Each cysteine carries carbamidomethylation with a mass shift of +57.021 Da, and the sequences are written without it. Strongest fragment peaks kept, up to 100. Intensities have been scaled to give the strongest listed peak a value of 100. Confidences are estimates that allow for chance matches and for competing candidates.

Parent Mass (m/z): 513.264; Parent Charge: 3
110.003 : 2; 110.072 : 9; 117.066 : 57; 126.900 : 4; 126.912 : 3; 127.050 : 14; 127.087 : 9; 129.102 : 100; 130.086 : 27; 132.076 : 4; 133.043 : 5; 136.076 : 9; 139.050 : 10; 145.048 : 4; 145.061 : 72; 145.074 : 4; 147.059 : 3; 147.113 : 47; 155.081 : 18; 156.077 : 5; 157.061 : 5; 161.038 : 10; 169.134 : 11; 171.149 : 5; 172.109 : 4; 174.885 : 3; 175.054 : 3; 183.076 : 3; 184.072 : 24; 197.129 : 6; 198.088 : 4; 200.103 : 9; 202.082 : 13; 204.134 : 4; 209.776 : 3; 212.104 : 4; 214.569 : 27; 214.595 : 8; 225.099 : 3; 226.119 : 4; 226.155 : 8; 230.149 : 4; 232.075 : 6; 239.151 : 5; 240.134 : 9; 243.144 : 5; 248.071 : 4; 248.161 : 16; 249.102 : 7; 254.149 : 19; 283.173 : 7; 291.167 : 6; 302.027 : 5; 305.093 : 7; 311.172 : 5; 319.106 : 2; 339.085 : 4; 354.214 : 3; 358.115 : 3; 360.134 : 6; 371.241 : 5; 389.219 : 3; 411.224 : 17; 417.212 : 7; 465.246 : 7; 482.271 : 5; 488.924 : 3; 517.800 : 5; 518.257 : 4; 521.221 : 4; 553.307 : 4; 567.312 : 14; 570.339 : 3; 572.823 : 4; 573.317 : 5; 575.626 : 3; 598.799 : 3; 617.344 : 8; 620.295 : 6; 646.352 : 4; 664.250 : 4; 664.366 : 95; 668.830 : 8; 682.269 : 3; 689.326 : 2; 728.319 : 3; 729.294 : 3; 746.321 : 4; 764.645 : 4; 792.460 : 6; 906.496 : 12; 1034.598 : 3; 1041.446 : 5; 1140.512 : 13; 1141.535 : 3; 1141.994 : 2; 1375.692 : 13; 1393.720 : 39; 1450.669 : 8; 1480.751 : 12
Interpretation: SGCAQKNKPGVYTK, 0.99
Modified residues: only the fixed ones | Molecular formula: C65H108N20O21S | Monoisotopic mass: 1536.7719 Da | Bond coverage: 10 of 13 | From protein: Serine protease 1 (PRSS1, P00760) | Residues: 218-231 | Taxon: Bos taurus | Termini: one end was not made by the enzyme | Residues the ladder does not order: S1-G2, A4-Q5, G10-V11
Peak annotations: 147.11 y1 | 248.16 y2 | 411.22 y3 | 567.31 y5 | 664.37 y6 | 792.46 y7 | 906.50 y8 | 1034.60 y9 | 517.80 y9++ | 617.34 y11++ | 1393.72 y12 | 465.25 y12+++ | 145.06 b2 | 305.09 b3 | 746.32 b7 | 129.10 y1-H2O | 130.09 y1-NH3 | 230.15 y2-H2O | 646.35 y6-H2O | 572.82 y10-H2O++ | 573.32 y10-NH3++ | 127.05 b2-H2O | 358.12 b4-H2O | 728.32 b7-H2O | 729.29 b7-NH3 | 117.07 a2 | 127.09 internal-PG-CO | 155.08 internal-PG | 172.11 internal-AQ-CO | 200.10 internal-AQ | 226.16 internal-KP | 232.08 internal-CA | 243.14 internal-KN | 254.15 internal-PGV | 360.13 internal-CAQ | 371.24 internal-KNK | 417.21 internal-PGVY | 518.26 internal-PGVYT | 133.04 imm(C(cam)) | 136.08 imm(Y)

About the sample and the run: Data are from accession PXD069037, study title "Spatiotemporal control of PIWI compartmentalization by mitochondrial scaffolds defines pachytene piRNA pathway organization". Derived from Mus musculus. Experimental condition: material: testis; genotype: wild type; time: adult; extract: immunoprecipitate. Enzymatic digestion was performed using trypsin. Data were collected on Q Exactive. Fragment m/z values are singly charged equivalents where a charge could be assigned, and as recorded otherwise.